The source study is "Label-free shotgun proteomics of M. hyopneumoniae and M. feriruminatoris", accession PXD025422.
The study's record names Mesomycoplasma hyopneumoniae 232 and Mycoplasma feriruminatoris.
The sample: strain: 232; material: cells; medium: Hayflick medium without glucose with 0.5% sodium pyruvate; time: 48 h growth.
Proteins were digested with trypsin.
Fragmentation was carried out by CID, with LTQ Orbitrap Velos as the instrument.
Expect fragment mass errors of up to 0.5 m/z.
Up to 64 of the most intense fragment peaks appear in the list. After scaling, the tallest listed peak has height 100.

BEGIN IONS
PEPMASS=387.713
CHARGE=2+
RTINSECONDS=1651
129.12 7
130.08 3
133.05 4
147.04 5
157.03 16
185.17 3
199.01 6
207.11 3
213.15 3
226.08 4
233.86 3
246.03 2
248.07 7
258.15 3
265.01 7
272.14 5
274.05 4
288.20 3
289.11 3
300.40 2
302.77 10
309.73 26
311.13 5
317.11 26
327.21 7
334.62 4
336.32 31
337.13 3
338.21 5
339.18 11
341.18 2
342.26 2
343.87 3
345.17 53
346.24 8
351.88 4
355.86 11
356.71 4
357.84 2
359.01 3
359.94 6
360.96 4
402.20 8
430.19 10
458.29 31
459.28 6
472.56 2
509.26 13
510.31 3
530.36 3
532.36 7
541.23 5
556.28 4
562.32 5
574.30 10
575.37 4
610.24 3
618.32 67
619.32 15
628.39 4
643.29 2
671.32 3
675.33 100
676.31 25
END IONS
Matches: {"VGC[Carbamidomethyl]IPTK": "99%"}
Mods: carbamidomethylation on C3
Calculated mass: 773.4106 Da
Share of listed intensity explained: 64%
Peak labels: y(1) at 147.04; y(2) at 248.07; y(3) at 345.17; y(4) at 458.29; y(5) at 618.32; y(5)++ at 309.73; y(6) at 675.33; b(2) at 157.03; b(3) at 317.11; b(4) at 430.19; b(6) at 628.39; y(3)-H2O at 327.21; b(5)-H2O at 509.26; b(6)-H2O at 610.24; y(4) 13C at 459.28; b(5)-H2O 13C at 510.31; y(5) 13C at 619.32; y(6) 13C at 676.31